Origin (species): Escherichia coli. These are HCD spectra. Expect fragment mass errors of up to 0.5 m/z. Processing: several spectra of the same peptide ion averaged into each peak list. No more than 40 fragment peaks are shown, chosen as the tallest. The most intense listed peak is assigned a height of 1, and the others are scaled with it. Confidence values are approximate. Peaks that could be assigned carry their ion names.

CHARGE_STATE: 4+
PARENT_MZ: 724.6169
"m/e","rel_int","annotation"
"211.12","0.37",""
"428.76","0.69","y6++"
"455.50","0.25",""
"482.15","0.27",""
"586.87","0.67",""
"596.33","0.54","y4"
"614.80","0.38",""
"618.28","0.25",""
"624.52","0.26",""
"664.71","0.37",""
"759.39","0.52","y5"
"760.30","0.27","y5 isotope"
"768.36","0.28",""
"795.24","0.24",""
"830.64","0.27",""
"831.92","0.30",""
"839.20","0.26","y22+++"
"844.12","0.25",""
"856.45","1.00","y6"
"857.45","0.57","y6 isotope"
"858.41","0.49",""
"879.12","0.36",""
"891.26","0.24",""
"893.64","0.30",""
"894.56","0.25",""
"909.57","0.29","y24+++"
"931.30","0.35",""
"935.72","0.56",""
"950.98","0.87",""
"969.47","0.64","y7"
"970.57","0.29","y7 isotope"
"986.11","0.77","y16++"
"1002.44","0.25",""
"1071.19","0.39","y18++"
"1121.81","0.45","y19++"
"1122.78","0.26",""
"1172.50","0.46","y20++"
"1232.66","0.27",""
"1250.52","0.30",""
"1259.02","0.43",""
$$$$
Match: GIPIATTTAVALAEHHDLDLPYC[Carbamidomethyl]FNR
Posterior probability: 90%
Mods: carbamidomethylation on C23 | Chemical formula: C129H199N35O39S | Calculated monoisotopic mass: 2894.4385 Da | Matched intensity: 44% | Cleavages seen: 10 of 25 | Organism: Escherichia coli